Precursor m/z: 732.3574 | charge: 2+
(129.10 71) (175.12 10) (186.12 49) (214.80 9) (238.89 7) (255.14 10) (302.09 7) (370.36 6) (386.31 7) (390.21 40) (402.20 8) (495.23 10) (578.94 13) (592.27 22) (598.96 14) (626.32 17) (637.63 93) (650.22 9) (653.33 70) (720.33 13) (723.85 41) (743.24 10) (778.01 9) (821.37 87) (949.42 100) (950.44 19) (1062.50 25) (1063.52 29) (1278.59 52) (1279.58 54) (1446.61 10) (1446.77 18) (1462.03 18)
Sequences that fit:
1) GKSELQTQSDSQR (confidence 99%)
Molecular formula: C57H98N20O25
Error: -0.6 ppm
Source protein: Accessory gland protein Acp36DE (Acp36DE, Q9V3R1)
Residues: 571-583
Organism: Drosophila melanogaster
Precursor neutral mass: 1462.700 Da
Residues whose order the peaks leave open: G1-K2, S3-E4, S9-D10, S11-Q12
Assignments:
- 175.12: y1
- 186.12: b2
- 255.14: b3-H2O
- 390.21: y3
- 402.20: b4
- 592.27: y5
- 626.32: b6-NH3
- 720.33: y6
- 723.85: parent-NH3 2+
- 821.37: y7
- 949.42: y8
- 1062.50: y9
- 1278.59: y11
- 1279.58: y11 isotope

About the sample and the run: Sample organism: Drosophila melanogaster. Proteolytic enzyme: trypsin. MS instrument: Q Exactive.